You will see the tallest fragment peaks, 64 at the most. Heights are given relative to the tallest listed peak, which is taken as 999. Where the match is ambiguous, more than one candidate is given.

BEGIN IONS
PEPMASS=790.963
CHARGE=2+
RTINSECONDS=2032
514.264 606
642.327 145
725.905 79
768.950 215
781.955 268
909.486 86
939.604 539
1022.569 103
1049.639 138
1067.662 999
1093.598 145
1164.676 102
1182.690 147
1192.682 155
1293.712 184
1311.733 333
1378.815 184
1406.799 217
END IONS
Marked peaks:
  514.264 b4
  642.327 b5
  725.905 y13-NH3^2
  781.955 precursor-H2O^2
  909.486 b8
  939.604 y9
  1022.569 b9
  1049.639 y10-H2O
  1067.662 y10
  1093.598 b10
  1164.676 y11-H2O
  1182.690 y11
  1192.682 b11
  1293.712 b12
  1311.733 y12
  1378.815 a13
  1406.799 b13
Assignment: IREDQPLGIAVTLR
Certainty: almost certain, 99%
Mods: none | Monoisotopic mass: 1579.9046 Da | Explained intensity: 95% | Cleavages seen: 10 of 13 | From protein: Large ribosomal subunit protein uL5c (RPL5, O04603) | Protein positions: 134-147 | Protein's organism: Arabidopsis thaliana | Observed mass: 1579.911 Da | Order not fixed by the main ion series: I1-R2, P6-G8

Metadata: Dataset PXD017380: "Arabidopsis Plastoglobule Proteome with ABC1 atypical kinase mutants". In terms of species, the sample is from Arabidopsis thaliana. Sample conditions: strain: Col-0; time: 2.5 weeks growth; medium: soil, 16 hour photoperiod. Cleaved with trypsin. Data acquired on Q Exactive.